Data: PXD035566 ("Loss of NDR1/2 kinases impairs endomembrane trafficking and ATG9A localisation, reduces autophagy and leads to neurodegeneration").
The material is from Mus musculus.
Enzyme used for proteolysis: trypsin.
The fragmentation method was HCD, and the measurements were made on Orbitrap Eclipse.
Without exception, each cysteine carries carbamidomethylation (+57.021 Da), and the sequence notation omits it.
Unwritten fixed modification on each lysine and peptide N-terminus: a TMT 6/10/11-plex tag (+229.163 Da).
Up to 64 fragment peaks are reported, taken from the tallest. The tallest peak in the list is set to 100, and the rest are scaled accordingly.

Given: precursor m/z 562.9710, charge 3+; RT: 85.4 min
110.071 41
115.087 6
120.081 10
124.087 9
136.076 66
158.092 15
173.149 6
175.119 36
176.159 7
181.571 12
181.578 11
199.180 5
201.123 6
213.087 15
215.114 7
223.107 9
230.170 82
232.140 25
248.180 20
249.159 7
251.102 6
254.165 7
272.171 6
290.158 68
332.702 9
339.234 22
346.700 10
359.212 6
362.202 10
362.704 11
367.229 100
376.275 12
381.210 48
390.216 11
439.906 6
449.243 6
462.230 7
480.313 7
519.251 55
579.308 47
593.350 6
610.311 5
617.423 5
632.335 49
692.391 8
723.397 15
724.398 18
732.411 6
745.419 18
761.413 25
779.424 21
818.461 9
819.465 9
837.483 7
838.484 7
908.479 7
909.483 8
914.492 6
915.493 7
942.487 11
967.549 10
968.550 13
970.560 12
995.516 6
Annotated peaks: 110.071 = imm. H | 136.076 = imm. Y | 158.092 = y1-NH3 | 175.119 = y1 | 201.123 = internal IS | 213.087 = internal PD | 215.114 = y2-NH3 | 223.107 = y4-NH3 2+ | 230.170 = whole tag | 232.140 = y2 | 251.102 = internal SY | 290.158 = b3 2+ | 339.234 = a1 | 346.700 = b4 2+ | 367.229 = b1 | 381.210 = b5-H2O 2+ | 390.216 = b5 2+ | 462.230 = y4 | 519.251 = y5 | 579.308 = b3 | 632.335 = y6 | 692.391 = b4 | 745.419 = y7 | 761.413 = b5-H2O | 779.424 = b5 | 908.479 = y8 | 914.492 = a6 | 915.493 = a6 M+1 | 942.487 = b6 | 995.516 = y9
Sequence: HPDISYILGTEGR
Confidence in the match: secure, 99%
Lower-ranked matches: nothing close
Monoisotopic mass: 1685.8940 Da
Explained intensity: 73%
Cleavages seen: 10 of 12
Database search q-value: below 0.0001
Organism: Mus musculus